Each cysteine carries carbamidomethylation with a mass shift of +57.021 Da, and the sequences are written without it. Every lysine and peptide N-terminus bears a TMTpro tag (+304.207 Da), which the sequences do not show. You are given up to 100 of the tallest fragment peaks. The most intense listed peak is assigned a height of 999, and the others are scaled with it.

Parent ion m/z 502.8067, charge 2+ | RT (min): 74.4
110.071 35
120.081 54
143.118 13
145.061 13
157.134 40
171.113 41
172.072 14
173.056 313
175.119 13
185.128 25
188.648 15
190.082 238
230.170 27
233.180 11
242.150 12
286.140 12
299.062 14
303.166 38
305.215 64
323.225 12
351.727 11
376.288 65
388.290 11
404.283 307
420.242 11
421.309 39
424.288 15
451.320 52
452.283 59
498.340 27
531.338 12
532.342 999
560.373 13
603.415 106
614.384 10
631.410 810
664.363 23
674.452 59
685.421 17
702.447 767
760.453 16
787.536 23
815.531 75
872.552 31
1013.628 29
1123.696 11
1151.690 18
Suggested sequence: VQVALGN [0.99]
Intensity explained: 88%
Bonds covered: 6 of 6
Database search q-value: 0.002
Specificity: one end was not made by the enzyme
Fragment assignments:
- internal VA-28, 143.12
- internal AL-28, 157.13
- internal VA, 171.11
- y2-18, 172.07
- y2-17, 173.06
- internal AL, 185.13
- y2, 190.08
- internal ALG, 242.15
- y3-17, 286.14
- y3, 303.17
- intact tag, 305.22
- a1, 376.29
- b1, 404.28
- b2, 532.34
- a3, 603.42
- b3-17, 614.38
- b3, 631.41
- a4, 674.45
- b4-17, 685.42
- b4, 702.45
- a5, 787.54
- b5, 815.53
- b6, 872.55

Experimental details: Source organism: Rattus norvegicus. Recorded for this sample: material: hippocampus; time: young adult (8 weeks old at start); tmt mix: ethanol gavage and water gavage rats; fraction: 4. Proteolysis was carried out with trypsin. Acquisition was done on Q Exactive HF.